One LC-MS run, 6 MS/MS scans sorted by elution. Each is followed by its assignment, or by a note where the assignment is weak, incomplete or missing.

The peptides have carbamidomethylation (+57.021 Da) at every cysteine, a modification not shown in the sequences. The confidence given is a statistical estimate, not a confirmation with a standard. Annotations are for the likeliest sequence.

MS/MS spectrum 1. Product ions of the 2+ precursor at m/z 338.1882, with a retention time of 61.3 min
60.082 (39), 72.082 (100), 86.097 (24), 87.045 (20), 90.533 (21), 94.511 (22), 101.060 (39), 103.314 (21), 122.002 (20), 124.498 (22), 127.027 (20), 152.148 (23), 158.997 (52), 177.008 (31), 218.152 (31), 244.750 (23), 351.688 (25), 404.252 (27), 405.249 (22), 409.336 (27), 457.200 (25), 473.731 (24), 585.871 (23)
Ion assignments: -
First choice: no confident match

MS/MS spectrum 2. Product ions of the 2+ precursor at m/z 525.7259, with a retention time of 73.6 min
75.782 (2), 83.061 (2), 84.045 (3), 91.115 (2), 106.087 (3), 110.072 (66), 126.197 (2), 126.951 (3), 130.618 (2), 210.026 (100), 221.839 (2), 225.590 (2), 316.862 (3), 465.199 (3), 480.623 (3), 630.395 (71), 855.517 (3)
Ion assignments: -
First choice: no confident match

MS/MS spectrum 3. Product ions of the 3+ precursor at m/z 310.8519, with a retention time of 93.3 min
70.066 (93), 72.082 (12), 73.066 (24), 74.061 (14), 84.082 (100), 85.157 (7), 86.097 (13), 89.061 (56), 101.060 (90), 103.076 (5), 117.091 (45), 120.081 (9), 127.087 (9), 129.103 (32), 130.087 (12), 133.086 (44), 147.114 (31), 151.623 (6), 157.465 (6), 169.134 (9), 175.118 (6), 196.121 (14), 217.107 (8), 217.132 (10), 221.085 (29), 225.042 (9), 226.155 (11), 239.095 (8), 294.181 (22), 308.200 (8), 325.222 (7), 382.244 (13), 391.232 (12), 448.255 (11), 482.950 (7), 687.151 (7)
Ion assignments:
147.114: y1
74.061: y1 2+
294.181: y2
391.232: y3
196.121: y3 2+
448.255: y4
226.155: b2
325.222: b3
382.244: b4
129.103: y1-H2O
130.087: y1-NH3
308.200: b3-NH3
70.066: imm. P
72.082: imm. V
84.082: imm. K-NH3
120.081: imm. F
First choice: KPVGTGPFK (prob. 95%)

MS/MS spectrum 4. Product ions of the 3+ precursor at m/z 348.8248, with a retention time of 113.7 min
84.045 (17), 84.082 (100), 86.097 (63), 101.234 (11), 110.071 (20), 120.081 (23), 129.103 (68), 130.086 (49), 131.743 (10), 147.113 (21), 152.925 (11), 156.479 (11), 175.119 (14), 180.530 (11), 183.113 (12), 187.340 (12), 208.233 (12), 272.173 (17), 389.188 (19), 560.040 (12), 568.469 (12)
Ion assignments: -
First choice: unidentified

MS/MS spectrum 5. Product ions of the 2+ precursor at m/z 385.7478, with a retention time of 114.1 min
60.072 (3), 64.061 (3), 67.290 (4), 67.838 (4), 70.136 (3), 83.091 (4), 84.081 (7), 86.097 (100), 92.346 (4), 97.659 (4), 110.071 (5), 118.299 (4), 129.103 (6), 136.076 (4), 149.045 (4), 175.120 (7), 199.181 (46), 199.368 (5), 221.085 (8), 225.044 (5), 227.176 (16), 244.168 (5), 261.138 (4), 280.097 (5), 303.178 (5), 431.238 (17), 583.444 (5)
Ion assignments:
175.120: y1
303.178: y3
431.238: y4
227.176: b2
199.181: a2
86.097: imm. L/I
First choice: IIIQGAR (prob. 50%)

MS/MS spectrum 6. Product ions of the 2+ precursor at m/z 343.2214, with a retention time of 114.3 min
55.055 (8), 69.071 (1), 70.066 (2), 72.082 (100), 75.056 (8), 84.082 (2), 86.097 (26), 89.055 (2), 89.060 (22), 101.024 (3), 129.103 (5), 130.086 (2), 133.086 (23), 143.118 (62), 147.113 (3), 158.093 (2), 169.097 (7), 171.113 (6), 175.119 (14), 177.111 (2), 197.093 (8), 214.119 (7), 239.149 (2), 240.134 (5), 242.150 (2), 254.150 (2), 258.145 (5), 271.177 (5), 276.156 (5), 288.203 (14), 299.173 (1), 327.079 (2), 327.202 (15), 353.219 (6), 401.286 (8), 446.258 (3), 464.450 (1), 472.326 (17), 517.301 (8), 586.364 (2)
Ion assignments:
175.119: y1
288.203: y2
401.286: y3
171.113: b2
158.093: y1-NH3
271.177: y2-NH3
143.118: a2
86.097: imm. L/I
First choice: GIGGILR (prob. 40%)

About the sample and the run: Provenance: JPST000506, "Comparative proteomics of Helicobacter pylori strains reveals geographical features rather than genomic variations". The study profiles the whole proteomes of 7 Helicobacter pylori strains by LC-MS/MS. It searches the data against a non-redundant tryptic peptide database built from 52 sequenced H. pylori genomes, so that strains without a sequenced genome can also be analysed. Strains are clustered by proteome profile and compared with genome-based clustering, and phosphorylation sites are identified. Protease: trypsin.